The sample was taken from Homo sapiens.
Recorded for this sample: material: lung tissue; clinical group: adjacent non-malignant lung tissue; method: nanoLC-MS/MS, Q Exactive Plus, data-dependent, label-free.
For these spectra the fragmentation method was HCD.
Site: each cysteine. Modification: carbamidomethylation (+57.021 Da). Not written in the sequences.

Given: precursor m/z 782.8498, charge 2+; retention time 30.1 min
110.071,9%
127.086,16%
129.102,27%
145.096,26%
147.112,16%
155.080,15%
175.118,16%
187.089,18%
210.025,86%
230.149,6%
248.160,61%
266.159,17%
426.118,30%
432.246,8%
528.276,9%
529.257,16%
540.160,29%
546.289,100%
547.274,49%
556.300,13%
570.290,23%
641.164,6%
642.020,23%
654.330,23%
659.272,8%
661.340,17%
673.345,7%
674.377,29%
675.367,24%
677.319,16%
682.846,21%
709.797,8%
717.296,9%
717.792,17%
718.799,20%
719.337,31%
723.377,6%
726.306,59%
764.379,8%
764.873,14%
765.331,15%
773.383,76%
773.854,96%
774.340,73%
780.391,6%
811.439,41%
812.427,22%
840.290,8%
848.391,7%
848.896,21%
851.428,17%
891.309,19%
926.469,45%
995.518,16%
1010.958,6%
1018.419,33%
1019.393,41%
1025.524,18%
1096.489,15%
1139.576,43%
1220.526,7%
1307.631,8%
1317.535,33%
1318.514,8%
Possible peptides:
#1 YTCN[Deamidated]VDHKPSNTK (confidence 0.75)
#2 YTCNVDHKPSNTK via the M+1 peak (confidence 0.15)
Explained peaks for the first candidate: 546.29 y5 | 773.85 precursor-H2O++ | 774.34 precursor-NH3++ | 248.16 y2 | 926.47 y8 | 811.44 y7 | 1317.54 b11 | 674.38 y6 | 129.10 y1-H2O | 891.31 b7 | 1025.52 y9 | 529.26 y5-NH3 | 147.11 y1 | 110.07 imm. H | 528.28 y5-H2O | 709.80 b12++ | 659.27 b11++ | 230.15 y2-H2O